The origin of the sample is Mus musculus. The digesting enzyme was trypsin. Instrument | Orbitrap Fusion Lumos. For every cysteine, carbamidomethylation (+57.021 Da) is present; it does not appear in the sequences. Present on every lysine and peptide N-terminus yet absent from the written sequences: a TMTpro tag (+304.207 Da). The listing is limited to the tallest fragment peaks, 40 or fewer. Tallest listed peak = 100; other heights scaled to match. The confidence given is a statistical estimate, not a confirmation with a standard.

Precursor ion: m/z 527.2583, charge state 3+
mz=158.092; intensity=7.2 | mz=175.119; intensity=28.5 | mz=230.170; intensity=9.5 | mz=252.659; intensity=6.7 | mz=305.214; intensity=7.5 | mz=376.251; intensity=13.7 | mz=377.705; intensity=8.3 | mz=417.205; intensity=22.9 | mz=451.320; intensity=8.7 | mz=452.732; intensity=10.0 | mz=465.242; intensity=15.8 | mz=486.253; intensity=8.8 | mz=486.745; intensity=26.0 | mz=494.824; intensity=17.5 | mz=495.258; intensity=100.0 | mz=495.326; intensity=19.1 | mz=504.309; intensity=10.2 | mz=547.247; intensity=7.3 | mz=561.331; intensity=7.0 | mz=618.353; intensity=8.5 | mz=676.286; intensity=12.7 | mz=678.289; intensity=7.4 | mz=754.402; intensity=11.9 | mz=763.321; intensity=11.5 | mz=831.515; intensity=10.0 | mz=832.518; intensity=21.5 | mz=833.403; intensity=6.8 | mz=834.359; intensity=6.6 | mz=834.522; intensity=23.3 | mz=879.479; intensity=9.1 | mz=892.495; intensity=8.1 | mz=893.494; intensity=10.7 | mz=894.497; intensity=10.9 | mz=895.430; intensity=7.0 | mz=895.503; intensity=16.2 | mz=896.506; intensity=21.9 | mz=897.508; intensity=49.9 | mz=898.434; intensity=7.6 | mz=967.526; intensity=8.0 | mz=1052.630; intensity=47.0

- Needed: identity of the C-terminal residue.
  R (arginine).

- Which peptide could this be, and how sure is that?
  AQGGQASEEGADR [confident, 99%]

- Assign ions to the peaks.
  y(1)-NH3+ = 158.092 | y(1)+ = 175.119 | whole tag = 305.214 | b(1)+ = 376.251 | b(2)+ = 504.309 | y(5)+ = 547.247 | b(3)+ = 561.331 | b(4)+ = 618.353 | y(6)+ = 676.286 | y(7)+ = 763.321 | y(8)+ = 834.359

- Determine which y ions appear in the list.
  y1, y5, y6, y7 and y8.